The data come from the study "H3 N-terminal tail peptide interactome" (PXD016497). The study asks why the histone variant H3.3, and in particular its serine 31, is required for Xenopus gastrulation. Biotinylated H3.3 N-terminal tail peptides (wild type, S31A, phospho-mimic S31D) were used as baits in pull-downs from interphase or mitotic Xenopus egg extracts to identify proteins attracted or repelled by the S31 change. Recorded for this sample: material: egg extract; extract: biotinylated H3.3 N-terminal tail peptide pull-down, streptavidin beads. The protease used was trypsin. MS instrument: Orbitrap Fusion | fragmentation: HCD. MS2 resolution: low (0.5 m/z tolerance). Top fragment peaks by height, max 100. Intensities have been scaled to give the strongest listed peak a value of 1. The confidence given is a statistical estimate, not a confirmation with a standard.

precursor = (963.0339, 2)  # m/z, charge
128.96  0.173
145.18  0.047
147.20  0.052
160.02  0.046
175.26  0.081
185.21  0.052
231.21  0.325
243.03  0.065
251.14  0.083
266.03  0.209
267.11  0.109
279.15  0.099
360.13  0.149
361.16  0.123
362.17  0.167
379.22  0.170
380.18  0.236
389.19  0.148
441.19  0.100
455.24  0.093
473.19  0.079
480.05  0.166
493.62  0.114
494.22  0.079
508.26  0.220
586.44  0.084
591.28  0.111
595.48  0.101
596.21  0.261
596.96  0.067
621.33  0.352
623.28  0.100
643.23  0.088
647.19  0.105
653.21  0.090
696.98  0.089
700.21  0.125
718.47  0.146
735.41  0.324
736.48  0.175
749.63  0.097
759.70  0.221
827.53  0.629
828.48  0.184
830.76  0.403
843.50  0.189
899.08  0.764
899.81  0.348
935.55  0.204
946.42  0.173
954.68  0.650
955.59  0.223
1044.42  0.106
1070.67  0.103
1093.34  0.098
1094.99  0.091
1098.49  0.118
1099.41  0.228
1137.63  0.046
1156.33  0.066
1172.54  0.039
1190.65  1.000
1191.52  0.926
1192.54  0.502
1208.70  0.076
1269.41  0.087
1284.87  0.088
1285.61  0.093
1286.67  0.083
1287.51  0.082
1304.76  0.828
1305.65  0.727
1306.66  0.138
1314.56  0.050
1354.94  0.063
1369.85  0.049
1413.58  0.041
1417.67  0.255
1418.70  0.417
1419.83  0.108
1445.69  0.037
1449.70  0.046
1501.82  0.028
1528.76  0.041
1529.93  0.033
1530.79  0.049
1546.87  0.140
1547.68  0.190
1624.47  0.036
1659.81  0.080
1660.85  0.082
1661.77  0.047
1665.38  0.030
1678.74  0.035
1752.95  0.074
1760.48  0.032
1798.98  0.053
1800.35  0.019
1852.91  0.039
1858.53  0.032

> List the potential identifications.
KHLEINPEHPIVETLR (prob. 99%)

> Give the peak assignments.
175.26 y1 | 389.19 y3 | 827.53 y7 | 1190.65 y10 | 1304.76 y11 | 1417.67 y12 | 1546.87 y13 | 1659.81 y14 | 830.76 y14^2 | 899.08 y15^2 | 266.03 b2 | 379.22 b3 | 508.26 b4 | 621.33 b5 | 735.41 b6 | 1098.49 b9 | 1172.54 y10-H2O | 1528.76 y13-H2O | 362.17 b3-NH3 | 718.47 b6-NH3 | 736.48 b6 M+1 | 828.48 y7 M+1 | 1191.52 y10 M+1 | 1305.65 y11 M+1 | 1529.93 y13-H2O M+1 | 1660.85 y14 M+1

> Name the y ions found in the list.
y1, y3, y7, y10, y11, y12, y13, y14 and y15.